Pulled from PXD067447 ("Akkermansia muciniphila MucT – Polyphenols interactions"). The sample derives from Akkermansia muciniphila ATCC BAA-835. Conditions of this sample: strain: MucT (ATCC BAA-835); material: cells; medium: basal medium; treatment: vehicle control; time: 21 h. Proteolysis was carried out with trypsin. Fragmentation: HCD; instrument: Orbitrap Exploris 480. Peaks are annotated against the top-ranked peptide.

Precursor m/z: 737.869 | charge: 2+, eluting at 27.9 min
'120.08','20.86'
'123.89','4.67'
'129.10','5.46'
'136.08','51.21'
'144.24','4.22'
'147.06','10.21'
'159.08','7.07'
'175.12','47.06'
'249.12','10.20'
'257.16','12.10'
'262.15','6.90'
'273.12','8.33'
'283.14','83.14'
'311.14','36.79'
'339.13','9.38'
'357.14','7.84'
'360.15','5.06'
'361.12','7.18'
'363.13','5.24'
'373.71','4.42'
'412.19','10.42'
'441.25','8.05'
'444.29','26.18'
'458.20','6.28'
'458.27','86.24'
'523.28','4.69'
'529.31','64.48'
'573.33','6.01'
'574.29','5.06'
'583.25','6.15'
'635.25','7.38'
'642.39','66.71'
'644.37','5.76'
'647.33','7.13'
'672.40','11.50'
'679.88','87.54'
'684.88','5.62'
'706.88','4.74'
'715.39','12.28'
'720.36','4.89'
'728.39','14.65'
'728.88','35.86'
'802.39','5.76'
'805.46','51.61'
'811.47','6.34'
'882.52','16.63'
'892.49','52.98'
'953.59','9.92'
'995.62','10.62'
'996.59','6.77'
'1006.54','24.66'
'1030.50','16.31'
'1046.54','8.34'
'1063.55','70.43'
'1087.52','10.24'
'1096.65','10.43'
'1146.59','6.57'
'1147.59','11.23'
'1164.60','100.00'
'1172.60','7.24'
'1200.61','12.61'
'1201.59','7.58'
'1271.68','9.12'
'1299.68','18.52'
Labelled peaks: 1164.60 = y11, 458.27 = y4, 283.14 = a2, 1063.55 = y10, 642.39 = y6, 529.31 = y5, 892.49 = y8, 805.46 = y7, 136.08 = imm Y, 175.12 = y1, 311.14 = b2, 1006.54 = y9, 120.08 = imm F, 412.19 = b3, 249.12 = int FT, 273.12 = int TGN, 441.25 = y4-NH3, 647.33 = y12-H2O++, 159.08 = int TG, 262.15 = y2, 1146.59 = y11-H2O, 583.25 = b5, 360.15 = int TGNS, 574.29 = y11-NH3++
Suggested sequence: YFTGNSYLAPVSR [near certain]
Chemical formula: C68H99N17O20 | Theoretical neutral mass: 1473.7252 Da | Intensity explained: 64% | Source protein: Carboxymuconolactone decarboxylase (Amuc_1806, B2UN13) | Residues: 139-151 | Residues whose order the peaks leave open: Y1-F2, P10-V11